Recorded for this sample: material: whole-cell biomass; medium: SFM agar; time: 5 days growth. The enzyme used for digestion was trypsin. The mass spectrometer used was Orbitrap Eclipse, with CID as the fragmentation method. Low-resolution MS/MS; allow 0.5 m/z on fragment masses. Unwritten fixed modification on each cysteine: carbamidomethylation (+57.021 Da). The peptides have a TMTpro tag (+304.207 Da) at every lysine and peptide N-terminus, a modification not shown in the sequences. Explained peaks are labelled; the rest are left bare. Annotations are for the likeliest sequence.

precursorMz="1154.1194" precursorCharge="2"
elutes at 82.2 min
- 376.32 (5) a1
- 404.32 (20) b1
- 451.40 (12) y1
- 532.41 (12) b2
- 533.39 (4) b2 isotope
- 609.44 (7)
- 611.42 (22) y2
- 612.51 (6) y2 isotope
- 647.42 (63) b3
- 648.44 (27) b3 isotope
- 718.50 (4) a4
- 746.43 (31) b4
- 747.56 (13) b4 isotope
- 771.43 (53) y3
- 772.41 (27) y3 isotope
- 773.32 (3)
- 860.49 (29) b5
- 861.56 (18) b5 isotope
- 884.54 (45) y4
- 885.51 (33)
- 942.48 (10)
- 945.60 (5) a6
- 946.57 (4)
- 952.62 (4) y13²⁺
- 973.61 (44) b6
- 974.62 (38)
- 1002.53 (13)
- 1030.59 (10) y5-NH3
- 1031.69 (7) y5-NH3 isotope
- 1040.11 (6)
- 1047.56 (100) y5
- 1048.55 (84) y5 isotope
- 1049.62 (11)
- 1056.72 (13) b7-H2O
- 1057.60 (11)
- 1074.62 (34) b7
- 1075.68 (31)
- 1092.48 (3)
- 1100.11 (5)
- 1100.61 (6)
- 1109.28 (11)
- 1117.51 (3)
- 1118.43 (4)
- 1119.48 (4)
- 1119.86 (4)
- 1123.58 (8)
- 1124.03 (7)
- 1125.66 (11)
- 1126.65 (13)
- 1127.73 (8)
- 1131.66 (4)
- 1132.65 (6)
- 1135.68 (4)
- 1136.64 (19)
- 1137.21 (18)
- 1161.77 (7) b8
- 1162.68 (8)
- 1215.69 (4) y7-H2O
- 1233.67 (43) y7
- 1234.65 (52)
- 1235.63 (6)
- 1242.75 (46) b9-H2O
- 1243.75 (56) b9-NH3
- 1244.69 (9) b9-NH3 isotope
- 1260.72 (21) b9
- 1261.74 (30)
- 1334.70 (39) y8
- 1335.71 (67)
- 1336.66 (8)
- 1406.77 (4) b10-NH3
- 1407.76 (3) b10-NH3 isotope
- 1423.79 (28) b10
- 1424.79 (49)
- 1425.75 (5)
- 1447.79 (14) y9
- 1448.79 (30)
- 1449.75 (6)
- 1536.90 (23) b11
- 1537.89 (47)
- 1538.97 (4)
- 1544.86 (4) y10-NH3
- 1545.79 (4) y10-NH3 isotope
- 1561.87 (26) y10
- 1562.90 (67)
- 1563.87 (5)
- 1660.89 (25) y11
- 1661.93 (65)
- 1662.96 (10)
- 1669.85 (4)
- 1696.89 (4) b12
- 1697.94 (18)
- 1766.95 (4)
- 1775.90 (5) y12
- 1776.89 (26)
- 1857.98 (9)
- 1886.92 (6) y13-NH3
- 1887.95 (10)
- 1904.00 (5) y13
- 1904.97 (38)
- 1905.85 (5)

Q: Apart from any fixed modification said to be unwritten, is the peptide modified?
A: No, there is none to report.

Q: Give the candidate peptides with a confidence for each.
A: VQDVNLTSVYLCCK
Posterior probability: 99%
Competing matches: none

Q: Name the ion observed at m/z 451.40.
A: At m/z 451.40 the ion is y1, which denotes the last residue (K), charge 1+.

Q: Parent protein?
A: Short-chain dehydrogenase/reductase in hypothetical Actinobacterial gene cluster (KY5_1406c, A0A291Q4N2), residues 112 to 125.